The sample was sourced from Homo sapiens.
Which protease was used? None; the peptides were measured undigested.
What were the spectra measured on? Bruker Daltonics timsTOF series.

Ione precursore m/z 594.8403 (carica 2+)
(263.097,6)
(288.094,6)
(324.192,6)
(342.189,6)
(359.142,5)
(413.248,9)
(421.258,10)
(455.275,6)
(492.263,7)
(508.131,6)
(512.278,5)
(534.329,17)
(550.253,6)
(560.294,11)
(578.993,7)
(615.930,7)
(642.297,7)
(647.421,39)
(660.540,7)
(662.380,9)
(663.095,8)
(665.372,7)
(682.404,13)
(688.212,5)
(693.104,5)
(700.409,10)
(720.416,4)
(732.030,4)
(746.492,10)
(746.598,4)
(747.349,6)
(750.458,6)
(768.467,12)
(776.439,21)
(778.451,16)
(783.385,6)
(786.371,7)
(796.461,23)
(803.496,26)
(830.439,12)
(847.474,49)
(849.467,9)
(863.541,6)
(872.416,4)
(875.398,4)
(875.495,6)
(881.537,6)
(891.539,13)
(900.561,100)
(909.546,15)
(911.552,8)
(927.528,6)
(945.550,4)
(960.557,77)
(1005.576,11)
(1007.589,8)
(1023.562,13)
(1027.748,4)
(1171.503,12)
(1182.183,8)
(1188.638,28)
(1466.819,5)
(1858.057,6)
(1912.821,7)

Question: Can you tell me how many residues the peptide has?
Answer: Residue count: 10.

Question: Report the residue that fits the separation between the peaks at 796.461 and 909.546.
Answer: The distance between the peaks is 113.085, which fits the residue mass of leucine or isoleucine (L/I), 113.084.

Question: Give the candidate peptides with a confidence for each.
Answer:
1. EVLANRLLNF (0.99)

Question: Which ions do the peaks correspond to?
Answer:
  263.097 y2-NH3
  324.192 b3-H2O
  342.189 int ANR
  455.275 b8++
  662.380 y5
  665.372 b6-H2O
  768.467 a7
  776.439 y6
  778.451 b7-H2O
  796.461 b7
  830.439 y7-NH3
  847.474 y7
  891.539 b8-H2O
  909.546 b8
  960.557 y8
  1005.576 b9-H2O
Apparently also in the isolation window: ESAPGVLIVRF/2 at m/z 594.34, with y3 421.258, y4 534.329, y5 647.421, y6 746.492, y8 900.561